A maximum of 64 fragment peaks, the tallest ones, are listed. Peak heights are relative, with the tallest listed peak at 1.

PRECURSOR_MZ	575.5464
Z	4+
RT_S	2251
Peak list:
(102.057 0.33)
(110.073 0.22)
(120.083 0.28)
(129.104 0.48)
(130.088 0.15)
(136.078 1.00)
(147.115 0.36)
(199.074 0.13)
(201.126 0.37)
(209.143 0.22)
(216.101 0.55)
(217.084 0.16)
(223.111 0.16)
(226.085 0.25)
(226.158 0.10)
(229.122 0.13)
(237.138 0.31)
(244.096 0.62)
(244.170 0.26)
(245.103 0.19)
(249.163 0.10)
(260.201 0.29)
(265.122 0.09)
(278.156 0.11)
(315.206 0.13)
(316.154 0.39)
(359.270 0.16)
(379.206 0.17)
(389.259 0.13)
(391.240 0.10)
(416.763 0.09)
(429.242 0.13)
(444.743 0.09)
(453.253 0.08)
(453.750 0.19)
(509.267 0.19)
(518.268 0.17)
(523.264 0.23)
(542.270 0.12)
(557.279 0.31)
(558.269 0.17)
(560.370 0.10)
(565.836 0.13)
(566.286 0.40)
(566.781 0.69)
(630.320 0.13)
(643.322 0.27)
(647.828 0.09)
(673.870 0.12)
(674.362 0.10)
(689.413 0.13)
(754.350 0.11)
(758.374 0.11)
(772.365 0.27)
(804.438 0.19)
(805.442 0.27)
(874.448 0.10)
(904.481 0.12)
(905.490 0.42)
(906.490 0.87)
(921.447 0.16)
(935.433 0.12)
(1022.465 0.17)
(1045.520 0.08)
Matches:
  HVTVKPAVSQTESYETYTMK - firm
Modified residues: none
Elemental formula: C101H159N25O34S
Calculated monoisotopic mass: 2298.1202 Da
Intensity explained: 32%
Bonds covered: 10 of 19
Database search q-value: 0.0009
Neutral mass: 2298.156 Da
Peak identities: 102.057 [immonium E], 110.073 [immonium H], 129.104 [y1-H2O+], 130.088 [y1-NH3+], 136.078 [immonium Y], 147.115 [y1+], 209.143 [a2+], 237.138 [b2+], 278.156 [y2+], 379.206 [y3+], 416.763 [b8++], 542.270 [y4+], 643.322 [y5+], 673.870 [b13-H2O++], 674.362 [b13-NH3++], 754.350 [y6-H2O+], 772.365 [y6+], 935.433 [y7+], 1022.465 [y8+]

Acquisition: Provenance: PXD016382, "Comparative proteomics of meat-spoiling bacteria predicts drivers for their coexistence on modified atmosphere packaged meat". Sample details: material: bacterial cells; medium: meat simulation medium; time: exponential growth phase. Peptides were produced with trypsin as the protease. Fragmentation by HCD; spectra measured on Q Exactive HF-X.